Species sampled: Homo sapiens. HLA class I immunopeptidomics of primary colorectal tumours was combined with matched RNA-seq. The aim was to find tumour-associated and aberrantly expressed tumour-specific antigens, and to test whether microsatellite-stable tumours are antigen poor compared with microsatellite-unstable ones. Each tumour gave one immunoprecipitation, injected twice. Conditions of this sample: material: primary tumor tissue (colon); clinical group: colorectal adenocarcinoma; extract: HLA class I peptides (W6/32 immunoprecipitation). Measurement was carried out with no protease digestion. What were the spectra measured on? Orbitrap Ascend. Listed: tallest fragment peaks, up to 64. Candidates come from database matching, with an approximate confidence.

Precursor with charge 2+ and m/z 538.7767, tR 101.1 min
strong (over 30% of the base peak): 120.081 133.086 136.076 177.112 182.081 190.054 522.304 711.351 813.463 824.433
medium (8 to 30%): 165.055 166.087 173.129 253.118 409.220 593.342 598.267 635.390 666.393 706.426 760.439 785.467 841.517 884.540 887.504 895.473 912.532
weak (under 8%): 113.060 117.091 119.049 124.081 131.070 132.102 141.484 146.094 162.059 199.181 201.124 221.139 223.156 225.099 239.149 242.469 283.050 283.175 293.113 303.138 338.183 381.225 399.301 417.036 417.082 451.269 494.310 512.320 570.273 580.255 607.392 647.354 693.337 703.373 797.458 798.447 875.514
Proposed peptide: (+42.01)-M(+15.99)IASHLLAY 0.99
Modified residues: acetylation on the N-terminus and oxidation on M1
Monoisotopic mass: 1075.5372 Da
Precursor error: +1.5 ppm
Cleavages seen: 7 of 8
From protein: Hexokinase-2 (HK2, P52789)
Protein positions: 1-9
Protein's organism: Homo sapiens
Observed mass: 1075.539 Da
Order not shown by the fragments: S4-H5
Peaks accounted for: 136.076 = Imm-Y; 162.059 = a1; 182.081 = y1; 190.054 = b1; 253.118 = y2; 303.138 = b2; 338.183 = internal-SHL; 409.220 = internal-IASH; 451.269 = internal-SHLL; 570.273 = a5; 580.255 = b5-H2O; 598.267 = b5; 647.354 = b6-CH4SO; 693.337 = b6-H2O; 703.373 = y6; 711.351 = b6; 760.439 = b7-CH4SO; 824.433 = b7; 887.504 = y8; 895.473 = b8